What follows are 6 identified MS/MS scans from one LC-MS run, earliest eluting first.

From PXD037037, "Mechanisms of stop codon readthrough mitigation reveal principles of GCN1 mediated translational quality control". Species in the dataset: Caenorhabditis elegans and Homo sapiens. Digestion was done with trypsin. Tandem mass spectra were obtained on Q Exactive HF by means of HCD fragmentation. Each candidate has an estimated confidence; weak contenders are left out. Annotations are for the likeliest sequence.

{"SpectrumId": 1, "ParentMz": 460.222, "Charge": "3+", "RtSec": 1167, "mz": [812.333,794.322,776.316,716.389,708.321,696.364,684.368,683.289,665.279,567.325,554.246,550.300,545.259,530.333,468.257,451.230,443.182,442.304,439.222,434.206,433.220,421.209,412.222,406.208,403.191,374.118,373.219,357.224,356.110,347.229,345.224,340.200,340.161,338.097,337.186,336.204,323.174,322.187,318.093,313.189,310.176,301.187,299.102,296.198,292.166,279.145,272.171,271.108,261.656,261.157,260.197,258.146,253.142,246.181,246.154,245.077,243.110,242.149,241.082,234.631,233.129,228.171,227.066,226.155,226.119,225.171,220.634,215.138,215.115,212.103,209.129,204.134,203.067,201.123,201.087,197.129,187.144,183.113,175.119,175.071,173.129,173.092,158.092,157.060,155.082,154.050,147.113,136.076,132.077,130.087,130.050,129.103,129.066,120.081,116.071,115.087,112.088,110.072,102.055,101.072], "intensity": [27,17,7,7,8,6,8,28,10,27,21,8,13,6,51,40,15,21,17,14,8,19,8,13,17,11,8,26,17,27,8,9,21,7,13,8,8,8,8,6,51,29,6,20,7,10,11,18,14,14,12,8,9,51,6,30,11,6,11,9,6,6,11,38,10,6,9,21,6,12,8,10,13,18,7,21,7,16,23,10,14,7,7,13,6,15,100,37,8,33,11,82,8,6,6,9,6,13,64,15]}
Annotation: y1 147.113, y2 310.176, y3 439.222, y4 554.246, y5 683.289, y6 812.333, b2 226.155, b3 340.200, b4 468.257, b4++ 234.631, b5 567.325, b6 696.364, y1-H2O 129.103, y1-NH3 130.087, y2-H2O 292.166, y3-H2O 421.209, y5-H2O 665.279, y6-H2O 794.322, b2-NH3 209.129, b3-H2O 322.187, b3-NH3 323.174, b4-NH3 451.230, b4-NH3++ 226.119, b5-NH3 550.300, internal-PNQ 340.161, internal-EED-H2O 356.110, internal-EED 374.118, imm Q 101.072, imm E 102.055, imm Y 136.076
Candidate peptides:
* KPNQVEEDEYK [almost certain]
Modified residues: none; Theoretical neutral mass: 1377.6412 Da; Organism: Caenorhabditis elegans

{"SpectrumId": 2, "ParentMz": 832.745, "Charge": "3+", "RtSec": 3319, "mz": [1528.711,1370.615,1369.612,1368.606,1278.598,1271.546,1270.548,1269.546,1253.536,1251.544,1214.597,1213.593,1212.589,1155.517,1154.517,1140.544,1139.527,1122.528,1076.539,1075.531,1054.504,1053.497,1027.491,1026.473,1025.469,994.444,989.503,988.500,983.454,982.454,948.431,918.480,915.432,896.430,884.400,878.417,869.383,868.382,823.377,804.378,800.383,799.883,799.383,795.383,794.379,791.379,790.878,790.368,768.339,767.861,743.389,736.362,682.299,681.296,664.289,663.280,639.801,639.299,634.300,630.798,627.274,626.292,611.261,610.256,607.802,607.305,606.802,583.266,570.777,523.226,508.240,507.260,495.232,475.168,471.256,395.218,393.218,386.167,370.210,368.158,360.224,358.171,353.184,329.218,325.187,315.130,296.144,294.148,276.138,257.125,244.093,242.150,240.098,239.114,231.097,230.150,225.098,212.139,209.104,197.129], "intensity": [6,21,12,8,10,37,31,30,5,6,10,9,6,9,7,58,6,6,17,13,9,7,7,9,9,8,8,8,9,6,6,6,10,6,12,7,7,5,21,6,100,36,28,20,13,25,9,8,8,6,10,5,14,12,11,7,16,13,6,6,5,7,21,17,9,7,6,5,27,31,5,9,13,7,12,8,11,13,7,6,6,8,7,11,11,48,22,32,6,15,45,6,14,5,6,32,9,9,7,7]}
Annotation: y4 507.260, y6 743.389, y8 915.432, y10 1140.544, y10++ 570.777, y12 1370.615, y14 1528.711, b4 471.256, y3-H2O 329.218, y9-H2O 1025.469, y9-NH3 1026.473, y10-H2O 1122.528, y11-H2O++ 626.292, y16-NH3++ 884.400, y17-NH3++ 948.431, b2-H2O 197.129, b3-H2O 325.187
Candidate peptides:
* LTQQLQQQGTTEPQGDHVC[Carbamidomethyl]TVK [highly likely]
Modified residues: carbamidomethylation on C19; Theoretical neutral mass: 2495.2075 Da; Organism: Caenorhabditis elegans

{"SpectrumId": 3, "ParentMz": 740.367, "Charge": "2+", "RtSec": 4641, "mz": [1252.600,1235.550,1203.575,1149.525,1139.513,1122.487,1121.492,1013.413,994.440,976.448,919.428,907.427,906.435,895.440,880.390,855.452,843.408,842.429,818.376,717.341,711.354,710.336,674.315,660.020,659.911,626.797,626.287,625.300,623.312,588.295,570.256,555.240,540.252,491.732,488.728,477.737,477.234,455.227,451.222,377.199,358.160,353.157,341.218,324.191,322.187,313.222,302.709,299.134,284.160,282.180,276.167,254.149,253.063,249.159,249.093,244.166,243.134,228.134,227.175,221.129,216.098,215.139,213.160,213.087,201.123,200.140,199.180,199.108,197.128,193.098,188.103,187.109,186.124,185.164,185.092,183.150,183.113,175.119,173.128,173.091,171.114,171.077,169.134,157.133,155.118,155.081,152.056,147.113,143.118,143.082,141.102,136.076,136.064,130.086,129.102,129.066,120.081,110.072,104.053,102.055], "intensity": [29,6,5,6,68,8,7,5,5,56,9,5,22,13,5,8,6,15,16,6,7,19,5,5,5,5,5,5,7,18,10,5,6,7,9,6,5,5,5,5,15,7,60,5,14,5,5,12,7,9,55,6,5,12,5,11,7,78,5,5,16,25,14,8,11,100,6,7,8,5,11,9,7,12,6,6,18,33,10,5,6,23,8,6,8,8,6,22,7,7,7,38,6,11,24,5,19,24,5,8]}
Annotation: y1 175.119, y2 322.187, y4 588.295, y6 818.376, y7 919.428, y8 976.448, y8++ 488.728, y9 1139.513, y9++ 570.256, y10 1252.600, y10++ 626.797, b2 228.134, b3 341.218, y9-H2O 1121.492, y9-NH3 1122.487, b3-NH3 324.191, a2 200.140, a3 313.222, internal-LL-CO 199.180, internal-LL 227.175, imm E 102.055, imm H 110.072, imm F 120.081, imm Y 136.076
Candidate peptides:
* NLLYGTTEHEFR [almost certain]
Modified residues: none; Theoretical neutral mass: 1478.7154 Da; Organism: Caenorhabditis elegans

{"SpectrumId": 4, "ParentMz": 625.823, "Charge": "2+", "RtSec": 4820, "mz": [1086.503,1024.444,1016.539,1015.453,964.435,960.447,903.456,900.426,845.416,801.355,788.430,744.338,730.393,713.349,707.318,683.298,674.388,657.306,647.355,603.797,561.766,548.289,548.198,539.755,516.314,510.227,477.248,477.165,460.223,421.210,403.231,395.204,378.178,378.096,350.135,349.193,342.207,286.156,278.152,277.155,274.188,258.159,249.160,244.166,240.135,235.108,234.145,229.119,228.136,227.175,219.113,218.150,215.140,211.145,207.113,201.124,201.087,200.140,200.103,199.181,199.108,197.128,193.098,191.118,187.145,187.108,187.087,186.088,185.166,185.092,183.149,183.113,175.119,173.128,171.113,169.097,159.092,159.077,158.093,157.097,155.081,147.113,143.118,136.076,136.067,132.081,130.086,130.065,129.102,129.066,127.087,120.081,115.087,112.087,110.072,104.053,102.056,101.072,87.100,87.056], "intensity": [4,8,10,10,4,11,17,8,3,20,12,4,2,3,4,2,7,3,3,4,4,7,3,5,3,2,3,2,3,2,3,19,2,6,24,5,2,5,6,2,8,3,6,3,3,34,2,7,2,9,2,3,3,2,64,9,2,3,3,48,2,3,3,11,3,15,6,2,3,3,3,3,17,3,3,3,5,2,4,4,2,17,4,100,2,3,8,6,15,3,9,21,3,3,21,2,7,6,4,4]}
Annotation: y1 175.119, y2 274.188, y3 403.231, y4 516.314, y6 674.388, y7 788.430, y8 903.456, y9 1016.539, b2 235.108, y1-NH3 158.093, a2 207.113, imm N 87.056, imm E 102.056, imm R-NH3 112.087, imm Y 136.076
Candidate peptides:
* AYLDNGTIEVR [almost certain]
Modified residues: none; Theoretical neutral mass: 1249.6303 Da; Organism: Caenorhabditis elegans
Probable co-eluting peptide: LIDDM[Oxidation]VAQAMK, charge 2, m/z 625.81; its peaks: y1 147.113, b2 227.175, y2 278.152, y3 349.193, y4 477.248, y5 548.289, y6 647.355, y9 1024.444

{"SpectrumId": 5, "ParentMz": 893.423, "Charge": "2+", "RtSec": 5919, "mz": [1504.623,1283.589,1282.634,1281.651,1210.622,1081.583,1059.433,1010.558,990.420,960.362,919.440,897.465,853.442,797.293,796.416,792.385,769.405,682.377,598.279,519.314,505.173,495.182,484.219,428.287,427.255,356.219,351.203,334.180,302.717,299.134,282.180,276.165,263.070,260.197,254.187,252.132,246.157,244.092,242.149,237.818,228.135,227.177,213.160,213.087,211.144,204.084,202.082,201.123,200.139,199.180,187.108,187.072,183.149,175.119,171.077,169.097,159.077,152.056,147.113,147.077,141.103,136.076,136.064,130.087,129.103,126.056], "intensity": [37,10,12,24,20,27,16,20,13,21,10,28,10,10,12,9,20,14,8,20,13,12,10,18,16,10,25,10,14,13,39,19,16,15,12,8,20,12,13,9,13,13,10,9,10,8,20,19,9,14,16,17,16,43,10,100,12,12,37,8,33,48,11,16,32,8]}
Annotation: y1 147.113, y2 260.197, y5 519.314, y6 682.377, y7 769.405, y8 897.465, y9 1010.558, y10 1081.583, y11 1210.622, y12 1281.651, b2 187.072, b3 244.092, b5 505.173, y1-H2O 129.103, y1-NH3 130.087, a2 159.077, imm Y 136.076
Candidate peptides:
* DAGNM[Oxidation]AEAIQSYSTALK [almost certain]
Modified residues: oxidation on M5; Theoretical neutral mass: 1784.8251 Da; Organism: Caenorhabditis elegans

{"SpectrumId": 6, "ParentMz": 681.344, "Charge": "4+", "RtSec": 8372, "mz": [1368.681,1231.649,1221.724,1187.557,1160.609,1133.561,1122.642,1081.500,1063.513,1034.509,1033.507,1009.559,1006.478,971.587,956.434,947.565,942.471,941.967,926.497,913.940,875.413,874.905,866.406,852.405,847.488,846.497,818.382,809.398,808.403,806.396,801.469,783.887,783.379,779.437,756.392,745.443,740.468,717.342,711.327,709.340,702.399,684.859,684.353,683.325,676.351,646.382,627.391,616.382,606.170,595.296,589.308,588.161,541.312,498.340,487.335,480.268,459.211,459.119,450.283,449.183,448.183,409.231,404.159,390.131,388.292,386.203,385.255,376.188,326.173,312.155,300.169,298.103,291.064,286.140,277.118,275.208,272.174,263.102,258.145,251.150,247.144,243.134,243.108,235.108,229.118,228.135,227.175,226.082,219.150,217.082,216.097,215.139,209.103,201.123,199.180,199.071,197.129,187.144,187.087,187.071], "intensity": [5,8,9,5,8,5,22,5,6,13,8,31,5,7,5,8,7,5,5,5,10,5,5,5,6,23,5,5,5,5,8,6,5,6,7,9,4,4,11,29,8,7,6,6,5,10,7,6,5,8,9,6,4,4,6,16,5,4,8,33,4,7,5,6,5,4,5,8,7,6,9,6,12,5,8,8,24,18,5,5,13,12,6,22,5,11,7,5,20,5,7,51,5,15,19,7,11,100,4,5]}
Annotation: y4 487.335, y5 616.382, y6 779.437, y7 926.497, y9 1160.609, y10 1231.649, y11 1368.681, y11++ 684.859, y15++ 941.967, y16++ 1006.478, b2 227.175, y11-NH3++ 676.351, b14-H2O++ 808.403, a2 199.180, y15++ iso1 942.471
Candidate peptides:
* LLNQELEFETHHAAYFYEAIRK [highly likely]
Modified residues: none; Theoretical neutral mass: 2721.3551 Da; Organism: Caenorhabditis elegans
Probable co-eluting peptide: SM[Oxidation]EPHIEQIMAHITNYVNDAHPR, charge 4, m/z 680.58; its peaks: y2 272.174, y3 409.231, y4 480.268, y5 595.296, y6 709.340, b9 1081.500